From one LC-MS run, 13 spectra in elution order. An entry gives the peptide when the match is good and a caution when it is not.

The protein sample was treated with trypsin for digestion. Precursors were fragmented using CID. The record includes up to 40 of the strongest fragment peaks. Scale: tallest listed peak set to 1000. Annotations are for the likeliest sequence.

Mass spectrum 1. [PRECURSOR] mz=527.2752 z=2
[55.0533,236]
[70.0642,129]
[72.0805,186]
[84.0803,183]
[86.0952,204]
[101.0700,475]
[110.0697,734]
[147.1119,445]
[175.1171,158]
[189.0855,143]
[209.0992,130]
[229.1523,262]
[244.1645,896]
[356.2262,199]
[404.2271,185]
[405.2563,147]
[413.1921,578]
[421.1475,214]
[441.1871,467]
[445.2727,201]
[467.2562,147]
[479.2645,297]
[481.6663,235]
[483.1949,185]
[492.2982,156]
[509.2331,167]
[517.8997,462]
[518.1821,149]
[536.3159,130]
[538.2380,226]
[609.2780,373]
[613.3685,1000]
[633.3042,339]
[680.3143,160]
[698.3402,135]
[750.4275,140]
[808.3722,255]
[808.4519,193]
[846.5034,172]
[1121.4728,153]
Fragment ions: y(1) +K (147.1119), y(4) +AQV (445.2727), y(6) +PA (613.3685), y(7) +H (750.4275), y(8)^2 +G (404.2271), b(4) (441.1871), b(5) +P (538.2380), b(6) +A (609.2780), b(7) +A (680.3143), b(8) +Q (808.3722), y(2)-NH3 (229.1523), y(3)-H2O (356.2262), a(4) (413.1921), imm P (70.0642), imm V (72.0805), imm K-NH3 (84.0803), imm Q (101.0700), imm H (110.0697)
Shortlist:
1) [Formyl]-FAGHPAAQVK (prob. 85%)
Modified residues: formylation on the N-terminus; Share of listed intensity explained: 55%; Cleavages seen: 8 of 9; Precursor neutral mass: 1052.536 Da

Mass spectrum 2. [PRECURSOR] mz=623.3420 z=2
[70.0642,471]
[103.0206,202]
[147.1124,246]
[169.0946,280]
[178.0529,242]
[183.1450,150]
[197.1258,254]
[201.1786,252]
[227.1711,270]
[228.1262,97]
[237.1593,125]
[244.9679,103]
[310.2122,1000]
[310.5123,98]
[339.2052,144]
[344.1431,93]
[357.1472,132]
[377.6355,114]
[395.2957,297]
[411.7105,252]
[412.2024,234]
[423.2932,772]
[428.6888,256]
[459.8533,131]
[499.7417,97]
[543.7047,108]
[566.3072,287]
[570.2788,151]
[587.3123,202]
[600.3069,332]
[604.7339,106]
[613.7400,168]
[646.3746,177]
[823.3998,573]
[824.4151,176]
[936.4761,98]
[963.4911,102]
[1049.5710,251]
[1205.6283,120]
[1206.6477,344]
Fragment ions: -
Shortlist: no peptide assigned
Precursor neutral mass: 1244.669 Da

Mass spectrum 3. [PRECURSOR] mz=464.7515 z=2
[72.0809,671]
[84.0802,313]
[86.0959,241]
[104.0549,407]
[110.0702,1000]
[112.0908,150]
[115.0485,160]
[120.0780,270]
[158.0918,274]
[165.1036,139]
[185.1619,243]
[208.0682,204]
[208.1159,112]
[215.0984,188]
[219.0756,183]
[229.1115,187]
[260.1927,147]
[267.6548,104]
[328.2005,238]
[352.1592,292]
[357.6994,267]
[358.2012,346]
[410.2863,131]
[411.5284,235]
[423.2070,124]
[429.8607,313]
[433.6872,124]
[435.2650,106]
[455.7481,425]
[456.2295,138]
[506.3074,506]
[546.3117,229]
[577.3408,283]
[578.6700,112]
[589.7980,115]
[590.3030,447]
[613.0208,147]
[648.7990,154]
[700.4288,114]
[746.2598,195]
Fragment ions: y(3) +FIR (435.2650), y(4) +A (506.3074), y(5) +A (577.3408), y(6)^2 +H (357.6994), b(2) +[Formyl]-SV (215.0984), b(3) +H (352.1592), b(4) +A (423.2070), y(1)-NH3 (158.0918), prec-H2O^2 (455.7481), prec-NH3^2 (456.2295), imm V (72.0809), imm L/I (86.0959), imm H (110.0702), imm F (120.0780)
Shortlist:
1) [Formyl]-SVHAAFIR (prob. 85%)
Modified residues: formylation on the N-terminus; Share of listed intensity explained: 48%; Cleavages seen: 4 of 7; Precursor neutral mass: 927.488 Da

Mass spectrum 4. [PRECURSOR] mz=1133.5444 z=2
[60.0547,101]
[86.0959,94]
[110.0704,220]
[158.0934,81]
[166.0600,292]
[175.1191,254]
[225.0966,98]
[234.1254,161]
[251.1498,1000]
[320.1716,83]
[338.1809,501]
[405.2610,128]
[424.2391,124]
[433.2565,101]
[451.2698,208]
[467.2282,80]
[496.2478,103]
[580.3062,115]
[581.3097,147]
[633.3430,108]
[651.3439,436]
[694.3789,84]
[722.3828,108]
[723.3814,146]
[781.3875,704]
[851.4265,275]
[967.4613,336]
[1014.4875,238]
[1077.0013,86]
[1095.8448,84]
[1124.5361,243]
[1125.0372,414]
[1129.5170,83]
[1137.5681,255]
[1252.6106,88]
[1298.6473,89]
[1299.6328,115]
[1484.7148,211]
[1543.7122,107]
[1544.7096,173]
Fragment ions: y(1) +R (175.1191), y(4) +SFS (496.2478), y(7) +PTS (781.3875), y(8) +W (967.4613), y(10) +GI (1137.5681), y(11) +N[Deamidated] (1252.6106), y(13) +EY (1544.7096), y(19)^2 (1077.0013), b(2) +IH (251.1498), b(3) +S (338.1809), b(4) +I (451.2698), b(5) +E (580.3062), b(6) +A (651.3439), b(7) +A (722.3828), b(8) +E (851.4265), b(9) +Y (1014.4875), b(10) +N[Deamidated] (1129.5170), b(12) +GI (1299.6328), y(1)-NH3 (158.0934), b(3)-H2O (320.1716), b(4)-H2O (433.2565), b(6)-H2O (633.3430), prec-H2O^2 (1124.5361), prec-NH3^2 (1125.0372), internal HS (225.0966), internal HSIE (467.2282), imm L/I (86.0959), imm H (110.0704)
Shortlist:
1) IHSIEAAEYN[Deamidated]GIWPTSSFSR (prob. 99%)
Modified residues: deamidation on N10; Share of listed intensity explained: 80%; Cleavages seen: 14 of 19; Precursor neutral mass: 2265.074 Da

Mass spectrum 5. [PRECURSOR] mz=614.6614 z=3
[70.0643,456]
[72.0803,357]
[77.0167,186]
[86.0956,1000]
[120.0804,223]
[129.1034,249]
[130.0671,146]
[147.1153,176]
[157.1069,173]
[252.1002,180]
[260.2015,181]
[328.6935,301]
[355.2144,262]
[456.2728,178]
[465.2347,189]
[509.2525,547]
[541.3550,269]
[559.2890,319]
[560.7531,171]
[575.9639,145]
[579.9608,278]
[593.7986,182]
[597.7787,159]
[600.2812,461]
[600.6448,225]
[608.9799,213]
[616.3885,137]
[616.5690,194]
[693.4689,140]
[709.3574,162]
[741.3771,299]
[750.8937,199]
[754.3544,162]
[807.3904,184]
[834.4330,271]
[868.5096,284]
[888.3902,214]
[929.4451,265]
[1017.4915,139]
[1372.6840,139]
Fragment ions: -
Shortlist: unidentified
Precursor neutral mass: 1840.962 Da

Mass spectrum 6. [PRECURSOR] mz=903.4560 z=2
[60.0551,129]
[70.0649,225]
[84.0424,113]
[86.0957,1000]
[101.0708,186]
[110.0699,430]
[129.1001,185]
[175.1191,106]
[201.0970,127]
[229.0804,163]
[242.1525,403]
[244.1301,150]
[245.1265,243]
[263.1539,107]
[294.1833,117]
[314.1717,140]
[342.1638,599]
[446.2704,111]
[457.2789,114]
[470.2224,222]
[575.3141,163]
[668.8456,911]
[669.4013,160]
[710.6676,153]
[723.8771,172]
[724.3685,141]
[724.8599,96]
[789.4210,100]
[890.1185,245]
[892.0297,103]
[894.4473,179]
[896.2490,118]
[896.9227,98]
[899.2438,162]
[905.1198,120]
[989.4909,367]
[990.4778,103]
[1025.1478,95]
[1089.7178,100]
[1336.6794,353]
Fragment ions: y(1) +R (175.1191), y(4) +AIS (446.2704), y(5) +E (575.3141), y(9) (989.4909), y(12) +PIH (1336.6794), y(12)^2 (668.8456), y(14)^2 +LQ (789.4210), b(2) +[Formyl]-EA (229.0804), b(3) +L (342.1638), b(4) +Q (470.2224), y(2)-NH3 (245.1265), y(13)-H2O^2 (723.8771), y(13)-NH3^2 (724.3685), a(3) (314.1717), prec-H2O^2 (894.4473), imm P (70.0649), imm L/I (86.0957), imm Q (101.0708), imm H (110.0699)
Shortlist:
1) [Formyl]-EALQPIHDLADEAISR (prob. 40%)
Precursor neutral mass: 1804.897 Da

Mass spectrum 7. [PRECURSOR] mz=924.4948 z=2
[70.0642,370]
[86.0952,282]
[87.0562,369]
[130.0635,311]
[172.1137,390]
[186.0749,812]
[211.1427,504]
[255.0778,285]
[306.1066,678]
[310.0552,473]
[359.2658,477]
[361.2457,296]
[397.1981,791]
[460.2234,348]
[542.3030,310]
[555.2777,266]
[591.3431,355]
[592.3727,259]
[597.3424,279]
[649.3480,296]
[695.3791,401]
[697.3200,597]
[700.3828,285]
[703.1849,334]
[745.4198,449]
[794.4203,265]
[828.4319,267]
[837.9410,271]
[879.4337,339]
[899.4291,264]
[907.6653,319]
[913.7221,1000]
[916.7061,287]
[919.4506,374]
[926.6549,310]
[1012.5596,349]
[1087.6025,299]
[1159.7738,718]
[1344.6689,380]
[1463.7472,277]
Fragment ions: -
Shortlist: no peptide assigned
Precursor neutral mass: 1846.975 Da

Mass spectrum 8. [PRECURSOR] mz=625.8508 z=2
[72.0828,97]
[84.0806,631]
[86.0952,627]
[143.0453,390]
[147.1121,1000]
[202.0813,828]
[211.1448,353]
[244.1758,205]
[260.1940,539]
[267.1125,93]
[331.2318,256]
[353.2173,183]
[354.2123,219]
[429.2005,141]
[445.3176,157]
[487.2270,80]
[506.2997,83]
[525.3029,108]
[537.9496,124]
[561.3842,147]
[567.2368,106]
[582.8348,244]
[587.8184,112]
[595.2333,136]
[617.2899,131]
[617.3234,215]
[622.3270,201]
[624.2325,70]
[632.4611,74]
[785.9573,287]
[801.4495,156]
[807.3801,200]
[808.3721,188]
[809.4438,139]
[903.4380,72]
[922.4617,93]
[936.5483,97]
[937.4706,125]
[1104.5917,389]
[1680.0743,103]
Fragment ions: y(1) +K (147.1121), y(2) +L (260.1940), y(3) +A (331.2318), y(8) (936.5483), b(2) +SN (202.0813), b(5) +IEE[Cation:Na] (595.2333), b(7) +VL (807.3801), b(10) +LAL (1104.5917), b(8)-NH3 (903.4380), a(5) (567.2368), imm V (72.0828), imm K-NH3 (84.0806), imm L/I (86.0952)
Shortlist:
1) SNIEEVLLALK, carrying a sodium ion in place of a proton (+21.982 Da) at an undetermined site (prob. 90%)
Precursor neutral mass: 1249.687 Da

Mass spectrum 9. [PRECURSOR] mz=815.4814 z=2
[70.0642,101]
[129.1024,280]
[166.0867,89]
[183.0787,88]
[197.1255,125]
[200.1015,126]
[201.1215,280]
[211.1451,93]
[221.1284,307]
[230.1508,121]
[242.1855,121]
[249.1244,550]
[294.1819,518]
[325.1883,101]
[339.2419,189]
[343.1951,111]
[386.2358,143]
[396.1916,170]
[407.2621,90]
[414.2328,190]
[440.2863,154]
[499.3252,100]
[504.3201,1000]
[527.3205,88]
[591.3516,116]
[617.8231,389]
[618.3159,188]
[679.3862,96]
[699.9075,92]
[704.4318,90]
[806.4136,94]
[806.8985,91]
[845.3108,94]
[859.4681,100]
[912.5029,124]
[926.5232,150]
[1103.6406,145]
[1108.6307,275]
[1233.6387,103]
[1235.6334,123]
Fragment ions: y(1) +F (166.0867), y(2) +K (294.1819), y(3) +I (407.2621), y(4) +P (504.3201), y(6) +SI (704.4318), y(10) (1103.6406), b(3) +LTQ (343.1951), b(4) +A (414.2328), b(5) +L (527.3205), b(9) (926.5232), y(13)-NH3^2 (699.9075), b(2)-H2O (197.1255), b(3)-H2O (325.1883), b(11)-H2O (1108.6307), a(4) (386.2358), a(5) (499.3252), internal QA (200.1015), internal LS (201.1215), internal IP (211.1451), internal IK (242.1855), imm P (70.0642)
Shortlist:
1) LTQALTGQLSIPIKF (prob. 99%)
Modified residues: none; Share of listed intensity explained: 54%; Cleavages seen: 8 of 14; Precursor neutral mass: 1628.948 Da

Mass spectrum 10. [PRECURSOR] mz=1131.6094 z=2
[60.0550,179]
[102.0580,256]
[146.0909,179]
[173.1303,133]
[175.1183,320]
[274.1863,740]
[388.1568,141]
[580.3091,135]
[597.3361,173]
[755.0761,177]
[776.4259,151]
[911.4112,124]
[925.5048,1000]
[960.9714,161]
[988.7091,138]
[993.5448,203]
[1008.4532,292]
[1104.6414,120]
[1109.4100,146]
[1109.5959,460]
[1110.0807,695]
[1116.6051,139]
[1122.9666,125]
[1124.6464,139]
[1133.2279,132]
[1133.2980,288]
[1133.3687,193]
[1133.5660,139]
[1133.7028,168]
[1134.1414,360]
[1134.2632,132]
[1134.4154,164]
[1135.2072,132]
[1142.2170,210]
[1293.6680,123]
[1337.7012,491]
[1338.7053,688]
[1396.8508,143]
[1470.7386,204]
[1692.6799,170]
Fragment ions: y(1) +R (175.1183), y(2) +V (274.1863), y(5) +PPE (597.3361), y(8) +QSL (925.5048), b(12) (1337.7012), y(5)-NH3 (580.3091), y(13)-NH3 (1470.7386), a(2) (173.1303), b(12) isotope (1338.7053)
Shortlist:
1) TVQGYLIQILADQSLPPEVR with a sodium ion in place of a proton (+21.982 Da); the site is not settled (prob. 35%)
Precursor neutral mass: 2261.204 Da

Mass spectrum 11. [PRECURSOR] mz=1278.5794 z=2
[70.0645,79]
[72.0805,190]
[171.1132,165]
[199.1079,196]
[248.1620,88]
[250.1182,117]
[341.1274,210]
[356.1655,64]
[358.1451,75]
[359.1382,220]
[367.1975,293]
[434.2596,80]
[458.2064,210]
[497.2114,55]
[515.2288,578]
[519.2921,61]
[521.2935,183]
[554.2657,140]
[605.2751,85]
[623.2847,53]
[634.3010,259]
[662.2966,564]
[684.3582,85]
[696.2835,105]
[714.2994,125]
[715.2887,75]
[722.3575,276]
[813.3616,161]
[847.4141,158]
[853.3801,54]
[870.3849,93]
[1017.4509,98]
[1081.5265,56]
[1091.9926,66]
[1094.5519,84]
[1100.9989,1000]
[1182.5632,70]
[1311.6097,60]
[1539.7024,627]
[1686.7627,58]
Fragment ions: y(2) +TK (248.1620), y(4) +SV (434.2596), y(5) +S (521.2935), y(6) +Y (684.3582), y(7) +Y (847.4141), y(9) +SF (1081.5265), y(10) +T (1182.5632), y(11) +E (1311.6097), y(13) +PM (1539.7024), y(14) +F (1686.7627), y(19)^2 (1100.9989), b(3) +C[Pyro-carbamidomethyl]IV (356.1655), b(5) +PT (554.2657), b(6) +C[Carbamidomethyl] (714.2994), b(7) +V (813.3616), b(8) +G (870.3849), b(9) +F (1017.4509), y(19)-H2O^2 (1091.9926), b(6)-H2O (696.2835), internal PT-CO (171.1132), internal PT (199.1079), internal PTC[Carbamidomethyl]-H2O (341.1274), internal PME (358.1451), internal PTC[Carbamidomethyl] (359.1382), internal VPTC[Carbamidomethyl] (458.2064), internal PTC[Carbamidomethyl]VG (515.2288), internal PTC[Carbamidomethyl]VGF (662.2966), imm P (70.0645), imm V (72.0805)
Shortlist:
1) C[Pyro-carbamidomethyl]IVPTC[Carbamidomethyl]VGFPMETSFYYSSVTK (prob. 70%)
Precursor neutral mass: 2555.144 Da

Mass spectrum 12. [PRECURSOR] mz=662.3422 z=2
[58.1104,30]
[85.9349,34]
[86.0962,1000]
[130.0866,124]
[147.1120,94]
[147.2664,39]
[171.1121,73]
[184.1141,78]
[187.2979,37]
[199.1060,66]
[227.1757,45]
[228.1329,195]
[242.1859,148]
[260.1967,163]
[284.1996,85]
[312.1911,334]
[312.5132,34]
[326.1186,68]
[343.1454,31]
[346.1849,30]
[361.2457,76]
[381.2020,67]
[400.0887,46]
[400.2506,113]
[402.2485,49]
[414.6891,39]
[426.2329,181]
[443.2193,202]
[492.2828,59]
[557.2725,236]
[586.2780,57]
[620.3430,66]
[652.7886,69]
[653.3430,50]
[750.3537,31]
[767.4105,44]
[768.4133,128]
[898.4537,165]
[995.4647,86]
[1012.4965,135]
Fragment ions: y(1) +K (147.1120), y(2) +I (260.1967), y(3) +T (361.2457), y(4) +M (492.2828), y(5) +Q (620.3430), y(6) +F (767.4105), y(7) +M (898.4537), y(8) +N (1012.4965), b(2) +[Formyl]-GI (199.1060), b(3) +L (312.1911), b(4) +N (426.2329), b(5) +M (557.2725), y(1)-NH3 (130.0866), y(2)-H2O (242.1859), y(8)-NH3 (995.4647), a(2) (171.1121), a(3) (284.1996), prec-H2O^2 (653.3430), internal IL (227.1757), internal LN (228.1329), imm L/I (86.0962)
Shortlist:
1) [Formyl]-GILNMFQMTIK (prob. 90%)
Modified residues: formylation on the N-terminus; Share of listed intensity explained: 74%; Cleavages seen: 9 of 10; Precursor neutral mass: 1322.670 Da

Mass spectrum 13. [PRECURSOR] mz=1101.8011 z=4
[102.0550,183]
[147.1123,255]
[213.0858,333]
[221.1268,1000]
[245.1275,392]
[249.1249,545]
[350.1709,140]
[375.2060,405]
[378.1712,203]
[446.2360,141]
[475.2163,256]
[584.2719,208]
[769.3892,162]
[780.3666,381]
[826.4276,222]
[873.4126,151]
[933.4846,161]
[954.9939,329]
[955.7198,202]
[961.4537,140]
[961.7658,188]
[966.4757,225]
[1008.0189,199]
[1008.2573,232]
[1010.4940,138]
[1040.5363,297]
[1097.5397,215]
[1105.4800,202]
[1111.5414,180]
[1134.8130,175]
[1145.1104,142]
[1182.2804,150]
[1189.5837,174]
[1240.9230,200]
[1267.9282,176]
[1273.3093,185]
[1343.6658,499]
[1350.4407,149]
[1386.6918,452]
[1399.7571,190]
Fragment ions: y(1) +K (147.1123), y(16)^2 (961.4537), b(2) +TF (249.1249), b(3) +E (378.1712), b(4) +P (475.2163), a(2) (221.1268), a(3) (350.1709), prec-NH3^4 (1097.5397), imm E (102.0550)
Shortlist:
1) TFEPLPFLQFINLGC[Carbamidomethyl]NLLTELSFGTFQAWHGMQFLHK + a sodium ion in place of a proton (+21.982 Da) (site open) (prob. 40%)
Precursor neutral mass: 4403.175 Da